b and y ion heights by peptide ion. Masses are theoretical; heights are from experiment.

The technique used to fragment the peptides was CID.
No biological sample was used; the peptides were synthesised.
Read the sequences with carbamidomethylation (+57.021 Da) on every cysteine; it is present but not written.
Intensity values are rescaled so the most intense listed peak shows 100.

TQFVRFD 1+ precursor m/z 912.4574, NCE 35
377.182 ... 22.0 (b3)
437.214 ... 4.0 (y3)
476.250 ... 12.0 (b4)
536.283 ... 6.0 (y4)
632.352 ... 100.0 (b5)
683.351 ... 9.0 (y5)
779.420 ... 81.0 (b6)
811.410 ... 6.0 (y6)

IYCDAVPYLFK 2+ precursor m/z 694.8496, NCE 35
277.155 ... 11.0 (b2)
294.181 ... 6.0 (y2)
407.265 ... 3.0 (y3)
437.185 ... 13.0 (b3)
552.212 ... 7.0 (b4)
556.776 ... 51.0 (y9^2)
570.329 ... 2.0 (y4)
623.249 ... 14.0 (b5)
638.308 ... 21.0 (y10^2)
667.381 ... 100.0 (y5)
722.318 ... 39.0 (b6)
766.450 ... 29.0 (y6)
819.371 ... 2.0 (b7)
837.487 ... 16.0 (y7)
952.514 ... 33.0 (y8)
982.434 ... 2.0 (b8)
1095.518 ... 8.0 (b9)
1112.544 ... 54.0 (y9)
1242.586 ... 3.0 (b10)
1275.608 ... 2.0 (y10)

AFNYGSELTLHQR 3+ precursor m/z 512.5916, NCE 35
219.113 ... 7.0 (b2)
327.688 ... 1.0 (y5^2)
333.156 ... 3.0 (b3)
440.236 ... 4.0 (y3)
492.267 ... 6.0 (y8^2)
496.219 ... 3.0 (b4)
520.778 ... 12.0 (y9^2)
602.309 ... 25.0 (y10^2)
654.368 ... 1.0 (y5)
659.331 ... 100.0 (y11^2)
732.865 ... 4.0 (y12^2)

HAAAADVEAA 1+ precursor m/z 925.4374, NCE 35
351.178 ... 5.0 (b4)
422.215 ... 8.0 (b5)
537.242 ... 26.0 (b6)
636.310 ... 51.0 (b7)
646.304 ... 3.0 (y7)
717.341 ... 7.0 (y8)
765.353 ... 83.0 (b8)
788.378 ... 3.0 (y9)
836.390 ... 100.0 (b9)

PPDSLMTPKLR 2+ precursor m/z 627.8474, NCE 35
288.203 ... 2.0 (y2)
310.140 ... 10.0 (b3)
397.172 ... 6.0 (b4)
416.298 ... 1.0 (y3)
429.765 ... 1.0 (y7^2)
473.281 ... 13.0 (y8^2)
510.256 ... 6.0 (b5)
513.351 ... 27.0 (y4)
530.795 ... 9.0 (y9^2)
540.792 ... 3.0 (b10^2)
579.321 ... 100.0 (y10^2)
614.398 ... 27.0 (y5)
641.296 ... 4.0 (b6)
742.344 ... 5.0 (b7)
745.439 ... 41.0 (y6)
858.523 ... 12.0 (y7)
945.555 ... 18.0 (y8)
967.492 ... 2.0 (b9)
1060.582 ... 14.0 (y9)
1080.576 ... 6.0 (b10)
1157.635 ... 17.0 (y10)

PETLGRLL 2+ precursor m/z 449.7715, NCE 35
227.103 ... 24.0 (b2)
245.186 ... 2.0 (y2)
328.150 ... 15.0 (b3)
384.224 ... 12.0 (b7^2)
401.287 ... 2.0 (y3)
441.234 ... 100.0 (b4)
458.309 ... 20.0 (y4)
571.393 ... 14.0 (y5)
654.357 ... 4.0 (b6)
672.440 ... 66.0 (y6)
767.441 ... 2.0 (b7)
801.483 ... 8.0 (y7)